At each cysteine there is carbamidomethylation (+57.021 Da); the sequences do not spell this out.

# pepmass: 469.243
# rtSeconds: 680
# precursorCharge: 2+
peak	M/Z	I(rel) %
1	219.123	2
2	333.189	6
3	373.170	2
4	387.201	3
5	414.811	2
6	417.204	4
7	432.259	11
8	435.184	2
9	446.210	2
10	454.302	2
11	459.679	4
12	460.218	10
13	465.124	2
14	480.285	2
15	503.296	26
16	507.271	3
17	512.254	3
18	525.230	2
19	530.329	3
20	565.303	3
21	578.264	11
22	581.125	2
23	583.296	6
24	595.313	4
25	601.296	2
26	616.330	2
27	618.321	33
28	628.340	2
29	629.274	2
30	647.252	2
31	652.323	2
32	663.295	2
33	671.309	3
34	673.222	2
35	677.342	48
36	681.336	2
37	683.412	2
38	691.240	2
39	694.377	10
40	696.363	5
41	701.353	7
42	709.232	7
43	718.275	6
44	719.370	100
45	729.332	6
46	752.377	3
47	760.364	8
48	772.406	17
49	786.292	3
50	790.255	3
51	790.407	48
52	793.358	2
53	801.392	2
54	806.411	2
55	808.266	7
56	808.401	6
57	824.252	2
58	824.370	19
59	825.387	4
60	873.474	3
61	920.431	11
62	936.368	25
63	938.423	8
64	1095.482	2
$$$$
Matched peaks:
- y3, 333.189
- y4, 432.259
- y5, 503.296
- y6, 618.321
- y7, 719.370
- y8, 790.407
- b4, 435.184
- y6-17, 601.296
- y7-18, 701.353
- y8-18, 772.406
Proposed peptides:
1. FATDAVASR - high
Calculated mass: 936.4665 Da
Backbone bonds with an ion: 6 of 8
Precursor neutral mass: 936.471 Da

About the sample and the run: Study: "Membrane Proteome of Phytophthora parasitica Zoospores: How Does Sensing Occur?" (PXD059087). Sample source (organism): Phytophthora nicotianae. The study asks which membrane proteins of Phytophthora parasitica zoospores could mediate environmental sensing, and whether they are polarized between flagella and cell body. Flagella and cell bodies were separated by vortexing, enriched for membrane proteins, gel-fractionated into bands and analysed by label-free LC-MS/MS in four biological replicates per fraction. Experimental condition: material: zoospore flagella membrane fraction; time: zoospore stage; medium: V8 liquid medium, then 2% water agar for 7 days, zoospores released in water; extract: membrane-enriched (Mem-PER), SDS-PAGE gel band in-gel tryptic digest. Digestion was done with trypsin. Data acquired on timsTOF Pro.